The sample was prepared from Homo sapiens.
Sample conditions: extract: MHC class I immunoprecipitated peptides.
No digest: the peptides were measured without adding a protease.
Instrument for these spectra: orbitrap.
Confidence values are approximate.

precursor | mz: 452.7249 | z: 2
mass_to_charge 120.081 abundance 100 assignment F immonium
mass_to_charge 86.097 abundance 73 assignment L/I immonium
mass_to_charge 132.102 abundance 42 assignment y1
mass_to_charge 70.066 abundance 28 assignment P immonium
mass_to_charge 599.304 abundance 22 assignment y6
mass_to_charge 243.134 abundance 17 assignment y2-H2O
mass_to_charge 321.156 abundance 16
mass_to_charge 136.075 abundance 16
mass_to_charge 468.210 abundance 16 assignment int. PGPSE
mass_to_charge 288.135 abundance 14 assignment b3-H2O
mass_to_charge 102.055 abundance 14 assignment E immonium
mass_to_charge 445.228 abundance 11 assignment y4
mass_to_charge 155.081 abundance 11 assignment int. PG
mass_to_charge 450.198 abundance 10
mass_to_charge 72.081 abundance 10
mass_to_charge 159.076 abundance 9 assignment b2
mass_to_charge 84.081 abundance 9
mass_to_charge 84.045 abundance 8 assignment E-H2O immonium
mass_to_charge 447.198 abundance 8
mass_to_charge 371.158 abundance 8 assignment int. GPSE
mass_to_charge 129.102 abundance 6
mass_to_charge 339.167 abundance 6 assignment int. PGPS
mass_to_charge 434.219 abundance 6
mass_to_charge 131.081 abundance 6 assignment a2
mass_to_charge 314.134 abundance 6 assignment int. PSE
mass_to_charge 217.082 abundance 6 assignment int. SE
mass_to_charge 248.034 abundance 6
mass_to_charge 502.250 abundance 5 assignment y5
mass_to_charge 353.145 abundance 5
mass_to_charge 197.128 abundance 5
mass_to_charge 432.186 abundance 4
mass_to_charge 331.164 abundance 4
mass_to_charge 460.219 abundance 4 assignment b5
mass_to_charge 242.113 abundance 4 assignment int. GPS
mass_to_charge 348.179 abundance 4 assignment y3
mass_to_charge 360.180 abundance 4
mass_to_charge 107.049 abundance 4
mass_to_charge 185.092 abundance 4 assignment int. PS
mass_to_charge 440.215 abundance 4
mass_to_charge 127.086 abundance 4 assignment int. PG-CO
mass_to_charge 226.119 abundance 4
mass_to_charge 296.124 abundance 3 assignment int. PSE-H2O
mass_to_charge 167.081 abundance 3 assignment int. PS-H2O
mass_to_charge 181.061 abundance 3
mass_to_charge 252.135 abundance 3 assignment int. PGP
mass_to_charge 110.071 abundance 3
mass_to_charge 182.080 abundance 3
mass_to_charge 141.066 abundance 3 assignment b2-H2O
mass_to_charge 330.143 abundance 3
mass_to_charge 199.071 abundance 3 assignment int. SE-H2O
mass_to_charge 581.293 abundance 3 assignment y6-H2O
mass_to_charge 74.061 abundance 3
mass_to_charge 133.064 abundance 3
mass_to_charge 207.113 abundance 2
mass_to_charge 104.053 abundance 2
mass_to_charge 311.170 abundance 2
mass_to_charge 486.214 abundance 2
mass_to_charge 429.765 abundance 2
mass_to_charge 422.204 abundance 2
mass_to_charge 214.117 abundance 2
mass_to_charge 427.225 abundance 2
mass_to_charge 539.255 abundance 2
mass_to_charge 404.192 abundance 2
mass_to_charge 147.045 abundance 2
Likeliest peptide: ASFPGPSEL 0.99
Modified residues: none; Molecular formula: C41H61N9O14; Theoretical neutral mass: 903.4338 Da; Intensity explained: 73%; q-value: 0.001; Source protein: Growth/differentiation factor 15 (GDF15, Q99988); Protein's organism: Homo sapiens; Neutral mass: 903.435 Da; Residues whose order the peaks leave open: A1-S2, S7-E8